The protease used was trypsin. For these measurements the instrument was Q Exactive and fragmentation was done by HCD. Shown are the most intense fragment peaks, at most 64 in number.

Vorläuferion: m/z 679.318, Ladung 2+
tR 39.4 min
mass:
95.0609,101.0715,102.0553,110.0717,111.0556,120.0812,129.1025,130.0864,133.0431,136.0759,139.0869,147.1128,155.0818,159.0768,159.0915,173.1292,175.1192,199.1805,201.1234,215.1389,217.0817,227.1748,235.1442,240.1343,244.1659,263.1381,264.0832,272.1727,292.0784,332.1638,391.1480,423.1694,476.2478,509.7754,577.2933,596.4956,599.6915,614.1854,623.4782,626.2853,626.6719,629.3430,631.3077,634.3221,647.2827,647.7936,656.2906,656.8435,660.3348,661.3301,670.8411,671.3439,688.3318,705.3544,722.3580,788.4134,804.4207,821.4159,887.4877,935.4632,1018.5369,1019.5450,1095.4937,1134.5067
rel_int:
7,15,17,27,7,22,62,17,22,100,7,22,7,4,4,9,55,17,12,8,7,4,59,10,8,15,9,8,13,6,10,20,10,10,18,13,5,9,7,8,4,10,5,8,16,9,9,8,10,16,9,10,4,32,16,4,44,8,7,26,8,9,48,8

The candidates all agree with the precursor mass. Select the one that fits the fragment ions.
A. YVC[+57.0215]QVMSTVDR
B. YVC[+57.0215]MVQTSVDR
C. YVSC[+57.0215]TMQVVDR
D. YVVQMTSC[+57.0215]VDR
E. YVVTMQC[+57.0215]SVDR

B
Count the b and y ions that match: 6 for A, 9 for B, 3 for C, 4 for D and 5 for E.

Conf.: 0.99
Assignments: Imm-Q at 101.0715, Imm-C(cam) at 133.0431, Imm-Y at 136.0759, y1+ at 175.1192, a2+ at 235.1442, b2+ at 263.1381, int(C[+57.0215]M-CO) at 264.0832, int(C[+57.0215]M) at 292.0784, int(VC[+57.0215]M) at 391.1480, b3+ at 423.1694, y4+ at 476.2478, y5+ at 577.2933, y6-NH3+ at 688.3318, y6+ at 705.3544, y7+ at 804.4207, y8+ at 935.4632, y9+ at 1095.4937